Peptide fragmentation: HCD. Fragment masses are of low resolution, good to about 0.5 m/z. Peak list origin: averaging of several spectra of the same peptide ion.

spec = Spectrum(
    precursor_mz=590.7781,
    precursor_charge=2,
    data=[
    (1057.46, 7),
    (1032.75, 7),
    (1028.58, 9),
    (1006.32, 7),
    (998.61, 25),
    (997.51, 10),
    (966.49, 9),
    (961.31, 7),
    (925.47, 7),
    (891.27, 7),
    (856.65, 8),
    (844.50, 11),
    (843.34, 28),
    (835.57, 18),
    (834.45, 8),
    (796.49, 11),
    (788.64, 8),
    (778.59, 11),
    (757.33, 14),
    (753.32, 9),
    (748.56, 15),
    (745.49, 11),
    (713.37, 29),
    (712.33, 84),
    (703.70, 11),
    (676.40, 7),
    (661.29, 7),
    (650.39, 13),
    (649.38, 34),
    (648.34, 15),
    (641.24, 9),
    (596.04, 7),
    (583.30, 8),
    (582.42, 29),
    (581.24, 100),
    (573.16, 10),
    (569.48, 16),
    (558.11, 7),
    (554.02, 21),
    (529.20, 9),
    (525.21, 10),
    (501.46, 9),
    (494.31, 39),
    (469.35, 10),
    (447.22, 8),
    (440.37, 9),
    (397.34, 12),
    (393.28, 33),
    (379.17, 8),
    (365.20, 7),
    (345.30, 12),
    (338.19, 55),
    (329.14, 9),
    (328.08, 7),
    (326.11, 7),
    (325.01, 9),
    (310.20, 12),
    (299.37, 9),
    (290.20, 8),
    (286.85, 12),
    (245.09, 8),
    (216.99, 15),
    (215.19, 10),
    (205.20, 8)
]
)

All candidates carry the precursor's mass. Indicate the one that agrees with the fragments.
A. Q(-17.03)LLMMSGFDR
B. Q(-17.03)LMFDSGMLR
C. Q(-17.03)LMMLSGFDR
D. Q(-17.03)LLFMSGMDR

Best fit: A
Matched b and y ions by option: 9 for A, 1 for B, 5 for C and 6 for D.

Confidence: secure
What each peak is:
290.20 → y2
494.31 → y4
581.24 → y5
712.33 → y6
843.34 → y7
338.19 → b3
469.35 → b4
891.27 → b8
1006.32 → b9
310.20 → a3
582.42 → y5 isotope
713.37 → y6 isotope
844.50 → y7 isotope